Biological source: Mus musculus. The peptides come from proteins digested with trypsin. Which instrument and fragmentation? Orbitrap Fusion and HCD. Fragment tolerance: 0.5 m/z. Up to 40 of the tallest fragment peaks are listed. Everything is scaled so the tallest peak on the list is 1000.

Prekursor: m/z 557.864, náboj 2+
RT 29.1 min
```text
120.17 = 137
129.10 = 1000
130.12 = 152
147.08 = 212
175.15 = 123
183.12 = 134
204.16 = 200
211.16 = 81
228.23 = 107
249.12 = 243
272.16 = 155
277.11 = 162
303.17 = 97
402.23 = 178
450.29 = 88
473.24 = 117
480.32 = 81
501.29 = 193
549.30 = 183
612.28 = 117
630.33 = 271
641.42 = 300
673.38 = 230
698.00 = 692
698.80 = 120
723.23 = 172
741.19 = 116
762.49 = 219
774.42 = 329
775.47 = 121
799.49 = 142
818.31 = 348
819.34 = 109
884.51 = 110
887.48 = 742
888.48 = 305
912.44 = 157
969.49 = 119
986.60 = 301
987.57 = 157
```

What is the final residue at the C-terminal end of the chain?
K = lysine.

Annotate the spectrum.
147.08 y1; 303.17 y3; 473.24 y5; 673.38 y7; 774.42 y8; 887.48 y9; 986.60 y10; 228.23 b2; 129.10 y1-H2O; 211.16 b2-NH3; 501.29 a5; 775.47 y8+i; 888.48 y9+i; 987.57 y10+i

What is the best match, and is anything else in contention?
1. KVLTSLGLGVK: almost certain

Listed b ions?
b2.